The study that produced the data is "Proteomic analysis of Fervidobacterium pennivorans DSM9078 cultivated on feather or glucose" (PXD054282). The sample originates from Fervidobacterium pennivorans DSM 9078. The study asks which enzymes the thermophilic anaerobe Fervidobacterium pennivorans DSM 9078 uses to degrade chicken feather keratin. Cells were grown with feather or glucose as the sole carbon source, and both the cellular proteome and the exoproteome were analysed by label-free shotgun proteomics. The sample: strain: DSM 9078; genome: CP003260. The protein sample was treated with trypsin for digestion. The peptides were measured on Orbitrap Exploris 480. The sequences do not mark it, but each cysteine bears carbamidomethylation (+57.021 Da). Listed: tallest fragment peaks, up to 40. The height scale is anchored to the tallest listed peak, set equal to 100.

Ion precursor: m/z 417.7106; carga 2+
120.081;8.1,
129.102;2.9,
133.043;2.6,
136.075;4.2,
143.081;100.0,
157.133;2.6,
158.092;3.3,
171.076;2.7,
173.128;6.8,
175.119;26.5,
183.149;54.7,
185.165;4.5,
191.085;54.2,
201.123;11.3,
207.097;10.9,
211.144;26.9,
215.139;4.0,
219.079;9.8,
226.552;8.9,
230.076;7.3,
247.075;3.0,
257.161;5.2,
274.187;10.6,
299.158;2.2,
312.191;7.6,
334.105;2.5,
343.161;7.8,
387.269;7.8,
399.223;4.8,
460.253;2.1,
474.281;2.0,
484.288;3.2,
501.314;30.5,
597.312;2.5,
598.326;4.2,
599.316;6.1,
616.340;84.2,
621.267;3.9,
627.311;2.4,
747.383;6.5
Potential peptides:
#1 SMDNLVR [99%]
Molecular formula: C33H59N11O12S
Precursor error: +0.1 ppm
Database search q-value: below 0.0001
Protein match: Large ribosomal subunit protein bL19 (rplS, H9UBZ5)
Residues: 2-8
Precursor neutral mass: 833.407 Da
Order not fixed by the main ion series: none
Identified fragments: y5+ 616.340, a2+ 191.085, y4+ 501.314, y1+ 175.119, y2+ 274.187, b2+ 219.079, y3+ 387.269, DNL internal 343.161, DN internal 230.076, y6+ 747.383, y5-NH3+ 599.316, y2-NH3+ 257.161, y5-H2O+ 598.326, y1-NH3+ 158.092, y4-NH3+ 484.288, MD internal 247.075, b3+ 334.105